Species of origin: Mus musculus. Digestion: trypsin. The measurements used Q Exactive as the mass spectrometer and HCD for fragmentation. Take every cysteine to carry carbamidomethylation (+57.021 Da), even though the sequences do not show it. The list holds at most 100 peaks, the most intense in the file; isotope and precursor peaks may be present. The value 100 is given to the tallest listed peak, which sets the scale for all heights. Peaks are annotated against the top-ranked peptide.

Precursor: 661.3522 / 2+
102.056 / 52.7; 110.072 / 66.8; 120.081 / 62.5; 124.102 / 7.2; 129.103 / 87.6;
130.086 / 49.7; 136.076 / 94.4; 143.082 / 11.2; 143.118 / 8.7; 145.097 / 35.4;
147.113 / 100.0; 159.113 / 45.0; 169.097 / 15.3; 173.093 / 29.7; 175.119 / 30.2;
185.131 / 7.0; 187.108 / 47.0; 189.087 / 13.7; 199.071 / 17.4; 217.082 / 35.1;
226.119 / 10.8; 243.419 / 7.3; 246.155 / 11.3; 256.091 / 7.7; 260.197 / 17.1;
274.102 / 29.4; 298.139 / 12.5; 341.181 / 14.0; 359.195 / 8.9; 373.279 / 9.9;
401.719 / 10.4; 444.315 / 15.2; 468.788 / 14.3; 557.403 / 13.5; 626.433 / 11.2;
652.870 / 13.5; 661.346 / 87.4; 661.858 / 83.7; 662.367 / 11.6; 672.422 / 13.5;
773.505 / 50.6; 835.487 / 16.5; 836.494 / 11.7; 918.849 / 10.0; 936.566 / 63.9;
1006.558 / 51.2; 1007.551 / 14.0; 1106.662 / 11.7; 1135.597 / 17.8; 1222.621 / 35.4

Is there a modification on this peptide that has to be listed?
Nope.

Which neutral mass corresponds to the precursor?
With 1.00728 as the proton mass, (m/z − 1.00728) × 2 = 1320.690 Da.

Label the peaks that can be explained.
y1 +K	147.113
y2 +I	260.197
y3 +L	373.279
y4 +A	444.315
y5 +I	557.403
y6 +D	672.422
y7 +Y	835.487
y9 +GN	1006.558
y10 +E	1135.597
y11 +S	1222.621
b2 +VS	187.108
y1-H2O	129.103
y1-NH3	130.086
b2-H2O	169.097
b3-H2O	298.139
a2	159.113
internal SE-CO	189.087
internal SE-H2O	199.071
internal SE	217.082
internal SEG-H2O	256.091
internal SEG	274.102
immonium E	102.056
immonium Y	136.076
y7 iso1	836.494

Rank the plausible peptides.
VSEGNYDIALIK (confident)

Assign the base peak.
You are looking at y1 at m/z 147.113, which corresponds to the last residue (K), charge 1+.

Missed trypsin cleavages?
There are none.

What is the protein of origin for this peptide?
Plasma kallikrein (Klkb1, P26262), residues 477 to 488.